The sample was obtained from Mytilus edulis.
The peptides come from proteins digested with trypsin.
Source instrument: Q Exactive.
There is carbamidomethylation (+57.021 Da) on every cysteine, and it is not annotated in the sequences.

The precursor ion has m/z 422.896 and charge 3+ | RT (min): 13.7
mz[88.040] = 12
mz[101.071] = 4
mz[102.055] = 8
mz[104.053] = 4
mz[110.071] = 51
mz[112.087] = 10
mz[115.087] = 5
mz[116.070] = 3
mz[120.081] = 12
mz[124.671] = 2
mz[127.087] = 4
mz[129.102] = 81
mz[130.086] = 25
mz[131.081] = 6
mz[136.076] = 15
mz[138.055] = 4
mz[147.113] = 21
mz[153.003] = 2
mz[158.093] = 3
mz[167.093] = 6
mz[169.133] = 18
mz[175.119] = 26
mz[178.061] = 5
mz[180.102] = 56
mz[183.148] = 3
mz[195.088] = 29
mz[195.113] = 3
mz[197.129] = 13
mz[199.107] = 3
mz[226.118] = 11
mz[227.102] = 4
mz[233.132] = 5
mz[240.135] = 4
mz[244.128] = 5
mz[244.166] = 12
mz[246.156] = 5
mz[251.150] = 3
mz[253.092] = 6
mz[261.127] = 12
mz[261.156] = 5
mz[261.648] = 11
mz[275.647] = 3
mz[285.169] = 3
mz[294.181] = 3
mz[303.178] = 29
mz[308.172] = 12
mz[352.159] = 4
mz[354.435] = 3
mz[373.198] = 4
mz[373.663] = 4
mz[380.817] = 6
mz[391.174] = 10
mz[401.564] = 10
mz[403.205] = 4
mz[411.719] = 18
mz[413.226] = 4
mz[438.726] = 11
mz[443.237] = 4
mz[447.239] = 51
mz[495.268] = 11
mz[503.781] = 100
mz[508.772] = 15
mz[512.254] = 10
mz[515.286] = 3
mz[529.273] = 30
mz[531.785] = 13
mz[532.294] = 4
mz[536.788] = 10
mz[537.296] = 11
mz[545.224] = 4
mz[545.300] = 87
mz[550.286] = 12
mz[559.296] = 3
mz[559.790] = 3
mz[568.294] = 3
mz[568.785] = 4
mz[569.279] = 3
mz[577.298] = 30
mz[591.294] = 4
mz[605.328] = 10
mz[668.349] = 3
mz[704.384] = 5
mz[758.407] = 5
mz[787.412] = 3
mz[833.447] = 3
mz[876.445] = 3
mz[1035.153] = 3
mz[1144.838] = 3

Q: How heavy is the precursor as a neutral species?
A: 1265.666 Da, the result of (m/z minus 1.00728) times 3.

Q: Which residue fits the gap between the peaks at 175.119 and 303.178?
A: They sit 128.059 apart, and that matches glutamine (Q) (residue mass 128.059).

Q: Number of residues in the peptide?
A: 10 residues.

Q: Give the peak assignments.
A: 101.071 imm Q | 102.055 imm E | 104.053 imm M | 110.071 imm H | 112.087 imm R-NH3 | 158.093 y1-NH3 | 175.119 y1 | 197.129 b2-CH4SO | 233.132 a2 | 261.127 b2 | 285.169 y2-H2O | 303.178 y2 | 401.564 p-CH4SO³⁺ | 403.205 y6-NH3²⁺ | 411.719 y6²⁺ | 438.726 y7-NH3²⁺ | 447.239 y7²⁺ | 495.268 y8-NH3²⁺ | 503.781 y8²⁺ | 529.273 y4 | 545.300 y9-CH4SO²⁺ | 568.294 y9-H2O²⁺ | 568.785 y9-NH3²⁺ | 577.298 y9²⁺ | 668.349 y5-NH3 | 876.445 y7-NH3

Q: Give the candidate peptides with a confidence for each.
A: IM[+15.9949]IAHRPEQR
Certainty: high, 99%

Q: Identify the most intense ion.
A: The ion observed at m/z 503.781 is y8²⁺. It represents the last 8 residues (IAHRPEQR), charge 2+.